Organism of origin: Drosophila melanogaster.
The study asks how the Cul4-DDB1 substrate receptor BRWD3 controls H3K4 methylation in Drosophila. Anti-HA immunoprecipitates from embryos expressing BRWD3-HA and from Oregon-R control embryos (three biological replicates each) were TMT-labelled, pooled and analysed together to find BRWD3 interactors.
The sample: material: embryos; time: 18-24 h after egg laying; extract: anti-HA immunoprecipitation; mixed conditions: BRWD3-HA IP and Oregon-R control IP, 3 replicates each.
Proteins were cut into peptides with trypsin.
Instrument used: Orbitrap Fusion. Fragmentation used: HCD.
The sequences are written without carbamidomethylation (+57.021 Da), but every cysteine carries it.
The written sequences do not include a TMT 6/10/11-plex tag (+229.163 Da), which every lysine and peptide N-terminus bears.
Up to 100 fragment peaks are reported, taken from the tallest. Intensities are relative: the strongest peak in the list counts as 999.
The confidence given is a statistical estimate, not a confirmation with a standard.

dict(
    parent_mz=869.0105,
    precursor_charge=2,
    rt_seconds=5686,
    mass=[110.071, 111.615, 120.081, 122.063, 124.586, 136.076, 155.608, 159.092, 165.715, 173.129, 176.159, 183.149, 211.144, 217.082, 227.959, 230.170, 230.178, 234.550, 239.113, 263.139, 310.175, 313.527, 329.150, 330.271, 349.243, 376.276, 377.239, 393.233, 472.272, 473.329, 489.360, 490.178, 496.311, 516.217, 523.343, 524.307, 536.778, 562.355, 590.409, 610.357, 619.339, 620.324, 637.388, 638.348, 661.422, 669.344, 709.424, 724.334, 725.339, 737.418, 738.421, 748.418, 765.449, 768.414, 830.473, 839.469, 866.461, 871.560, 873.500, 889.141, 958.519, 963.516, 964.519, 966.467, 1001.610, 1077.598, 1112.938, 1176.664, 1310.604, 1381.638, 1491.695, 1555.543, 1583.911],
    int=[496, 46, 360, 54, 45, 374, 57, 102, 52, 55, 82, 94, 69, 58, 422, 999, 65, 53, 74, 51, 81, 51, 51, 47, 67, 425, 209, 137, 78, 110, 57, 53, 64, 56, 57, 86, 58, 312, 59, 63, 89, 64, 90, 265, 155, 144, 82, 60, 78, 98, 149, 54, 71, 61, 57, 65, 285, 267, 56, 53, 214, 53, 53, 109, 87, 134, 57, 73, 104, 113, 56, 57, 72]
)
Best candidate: FFNVEPLVWK
Confidence in the match: very high
Theoretical neutral mass: 1736.0067 Da | Precursor error: -0.2 ppm | Matched intensity: 43% | Protein match: Nuclear pore complex protein Nup98-Nup96 (Nup98-96, Q9VCH5) | Residues: 1185-1194 | Species: Drosophila melanogaster | Stretches of unproven order: none
Peak labels:
| m/z | ion |
|---|---|
| 376.276 | y1 |
| 562.355 | y2 |
| 661.422 | y3 |
| 871.560 | y5 |
| 377.239 | b1 |
| 524.307 | b2 |
| 638.348 | b3 |
| 737.418 | b4 |
| 866.461 | b5 |
| 963.516 | b6 |
| 349.243 | a1 |
| 496.311 | a2 |
| 610.357 | a3 |
| 709.424 | a4 |
| 120.081 | immonium F |
| 159.092 | immonium W |
| 230.170 | cleaved tag |
| 964.519 | b6 iso1 |